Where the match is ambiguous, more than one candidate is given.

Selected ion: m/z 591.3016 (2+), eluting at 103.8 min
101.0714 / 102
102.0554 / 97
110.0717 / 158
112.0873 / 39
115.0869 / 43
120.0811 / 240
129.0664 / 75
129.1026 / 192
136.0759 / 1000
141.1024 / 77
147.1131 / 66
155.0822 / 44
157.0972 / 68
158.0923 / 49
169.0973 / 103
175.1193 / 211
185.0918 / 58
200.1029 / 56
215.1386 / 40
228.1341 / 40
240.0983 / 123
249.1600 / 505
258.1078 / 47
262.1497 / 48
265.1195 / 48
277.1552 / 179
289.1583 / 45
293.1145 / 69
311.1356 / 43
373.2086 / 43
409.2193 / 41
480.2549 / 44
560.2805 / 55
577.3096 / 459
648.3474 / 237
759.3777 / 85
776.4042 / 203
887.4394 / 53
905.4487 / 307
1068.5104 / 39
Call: LYEQAPAFSR 99%
Theoretical neutral mass: 1180.5877 Da
Precursor error: +0.8 ppm
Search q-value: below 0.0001
Species: Bordetella bronchiseptica
Observed mass: 1180.589 Da
Annotation: {"175.1193": "y1", "262.1497": "y2", "409.2193": "y3", "480.2549": "y4", "577.3096": "y5", "289.1583": "y5++", "648.3474": "y6", "776.4042": "y7", "905.4487": "y8", "1068.5104": "y9", "277.1552": "b2", "158.0923": "y1-NH3", "560.2805": "y5-NH3", "759.3777": "y7-NH3", "887.4394": "y8-H2O", "249.1600": "a2", "141.1024": "int. AP-CO", "169.0973": "int. AP", "200.1029": "int. QA", "240.0983": "int. EQ-H2O", "258.1078": "int. EQ", "265.1195": "int. YE-CO", "293.1145": "int. YE", "101.0714": "Imm-Q", "102.0554": "Imm-E", "112.0873": "Imm-R-NH3", "120.0811": "Imm-F", "136.0759": "Imm-Y"}

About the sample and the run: The sample is from Bordetella bronchiseptica. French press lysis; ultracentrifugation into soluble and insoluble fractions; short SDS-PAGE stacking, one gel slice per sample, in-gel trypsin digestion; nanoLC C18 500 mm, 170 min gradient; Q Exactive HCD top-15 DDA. The sample: material: cells; medium: Stainer-Scholte medium. Proteolysis was carried out with trypsin. For these measurements the instrument was Q Exactive.